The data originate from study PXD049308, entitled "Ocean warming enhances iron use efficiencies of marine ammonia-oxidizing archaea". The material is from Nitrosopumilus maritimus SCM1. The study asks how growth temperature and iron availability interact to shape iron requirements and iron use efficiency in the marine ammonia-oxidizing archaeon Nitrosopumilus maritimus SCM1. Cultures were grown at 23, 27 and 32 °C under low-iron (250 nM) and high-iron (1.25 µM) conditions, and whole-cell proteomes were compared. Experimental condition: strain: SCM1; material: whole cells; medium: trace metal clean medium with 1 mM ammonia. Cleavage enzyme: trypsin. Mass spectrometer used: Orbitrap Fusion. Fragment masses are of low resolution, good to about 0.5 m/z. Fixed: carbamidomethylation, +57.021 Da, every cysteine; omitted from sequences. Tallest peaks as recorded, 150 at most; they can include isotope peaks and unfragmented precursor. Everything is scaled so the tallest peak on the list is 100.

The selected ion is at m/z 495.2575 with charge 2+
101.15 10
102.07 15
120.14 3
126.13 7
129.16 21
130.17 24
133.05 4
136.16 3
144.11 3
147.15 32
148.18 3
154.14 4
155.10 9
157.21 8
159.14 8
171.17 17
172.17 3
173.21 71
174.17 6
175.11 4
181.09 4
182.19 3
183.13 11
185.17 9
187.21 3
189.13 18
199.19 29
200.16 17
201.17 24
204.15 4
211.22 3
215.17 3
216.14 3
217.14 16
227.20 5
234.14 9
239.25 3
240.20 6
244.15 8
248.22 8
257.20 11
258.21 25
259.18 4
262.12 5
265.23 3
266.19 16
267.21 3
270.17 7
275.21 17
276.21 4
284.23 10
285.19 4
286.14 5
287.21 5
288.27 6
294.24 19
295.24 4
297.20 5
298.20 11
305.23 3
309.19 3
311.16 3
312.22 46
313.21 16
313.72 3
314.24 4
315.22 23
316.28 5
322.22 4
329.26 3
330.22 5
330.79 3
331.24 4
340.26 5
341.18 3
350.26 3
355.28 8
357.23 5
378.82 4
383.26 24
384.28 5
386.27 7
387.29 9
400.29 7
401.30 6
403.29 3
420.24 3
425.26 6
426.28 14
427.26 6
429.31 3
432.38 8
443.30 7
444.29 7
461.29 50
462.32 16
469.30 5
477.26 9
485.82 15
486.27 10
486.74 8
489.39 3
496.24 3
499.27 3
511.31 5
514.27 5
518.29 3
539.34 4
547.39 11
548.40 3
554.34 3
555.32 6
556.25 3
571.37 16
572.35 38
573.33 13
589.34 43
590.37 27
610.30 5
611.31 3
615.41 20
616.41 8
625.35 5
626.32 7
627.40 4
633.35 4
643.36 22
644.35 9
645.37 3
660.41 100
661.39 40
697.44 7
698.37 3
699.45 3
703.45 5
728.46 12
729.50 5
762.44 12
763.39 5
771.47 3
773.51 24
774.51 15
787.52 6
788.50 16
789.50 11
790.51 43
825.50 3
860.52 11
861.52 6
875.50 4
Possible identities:
1. ESLAQWQK	very strong, 99%
Modifications: none
Calculated monoisotopic mass: 988.4978 Da
Intensity explained: 45%
Bond coverage: 7 of 7
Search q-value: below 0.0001
From protein: Uncharacterized protein (Nmar_1590, A9A608)
Precursor neutral mass: 988.500 Da
Fragment annotation:
660.41 y5
461.29 y3
312.22 b3-H2O
589.34 y4
661.39 y5 isotope
572.35 y4-NH3
147.15 y1
199.19 b2-H2O
258.21 y2-NH3
383.26 b4-H2O
130.17 y1-NH3
773.51 y6
643.36 y5-NH3
129.16 y1-H2O
189.13 a2
275.21 y2
462.32 y3 isotope
217.14 b2
774.51 y6 isotope
102.07 a1
573.33 y4-NH3 isotope
860.52 y7
257.20 y2-H2O
486.27 precursor-H2O^2+
644.35 y5-NH3 isotope
387.29 y6^2+
159.14 immonium W
444.29 y3-NH3
443.30 y3-H2O
861.52 y7 isotope
384.28 b4-H2O isotope
511.31 b5-H2O
330.22 b3